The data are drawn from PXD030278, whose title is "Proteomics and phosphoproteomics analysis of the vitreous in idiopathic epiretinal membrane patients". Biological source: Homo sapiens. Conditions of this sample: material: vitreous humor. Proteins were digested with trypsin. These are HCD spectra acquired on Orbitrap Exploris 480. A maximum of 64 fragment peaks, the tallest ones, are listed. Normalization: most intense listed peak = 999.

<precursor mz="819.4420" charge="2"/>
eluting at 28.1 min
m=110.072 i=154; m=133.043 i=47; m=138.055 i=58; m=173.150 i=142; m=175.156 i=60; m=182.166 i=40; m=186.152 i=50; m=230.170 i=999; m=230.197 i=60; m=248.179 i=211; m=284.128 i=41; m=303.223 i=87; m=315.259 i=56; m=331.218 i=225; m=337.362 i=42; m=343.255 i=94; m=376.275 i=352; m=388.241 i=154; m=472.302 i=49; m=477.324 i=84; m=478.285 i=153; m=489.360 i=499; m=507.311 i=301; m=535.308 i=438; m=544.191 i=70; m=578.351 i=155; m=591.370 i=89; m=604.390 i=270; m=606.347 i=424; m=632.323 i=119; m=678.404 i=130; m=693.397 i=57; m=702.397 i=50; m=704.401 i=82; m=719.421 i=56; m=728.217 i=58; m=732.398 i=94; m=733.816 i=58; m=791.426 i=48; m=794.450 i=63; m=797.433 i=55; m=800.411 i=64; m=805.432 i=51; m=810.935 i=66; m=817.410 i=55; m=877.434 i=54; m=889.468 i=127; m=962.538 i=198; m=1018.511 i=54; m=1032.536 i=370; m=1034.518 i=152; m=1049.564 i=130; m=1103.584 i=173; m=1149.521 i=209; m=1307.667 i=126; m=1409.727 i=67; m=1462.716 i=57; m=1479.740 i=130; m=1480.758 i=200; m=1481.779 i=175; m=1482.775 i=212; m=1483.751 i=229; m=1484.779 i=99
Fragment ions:
| m/z | ion |
|---|---|
| 376.275 | y1 |
| 489.360 | y2 |
| 604.390 | y3 |
| 719.421 | y4 |
| 1032.536 | y7 |
| 1103.584 | y8 |
| 1307.667 | y10 |
| 331.218 | b1 |
| 388.241 | b2 |
| 535.308 | b3 |
| 606.347 | b4 |
| 1034.518 | b8 |
| 1149.521 | b9 |
| 702.397 | y4-NH3 |
| 800.411 | b6-H2O |
| 303.223 | a1 |
| 507.311 | a3 |
| 578.351 | a4 |
| 810.935 | precursor-NH3++ |
| 544.191 | internal-PDTDD |
| 230.170 | tag ion |
Best match: [TMT6plex]-TGFAPDTDDLK[TMT6plex] (99%)
Chemical formula: C67[13C]8H118N14[15N]2O24; Precursor error: -1.2 ppm; Protein: Complement C3 (C3, P01024); Residues: 1409-1419; Species: Homo sapiens; Precursor neutral mass: 1636.869 Da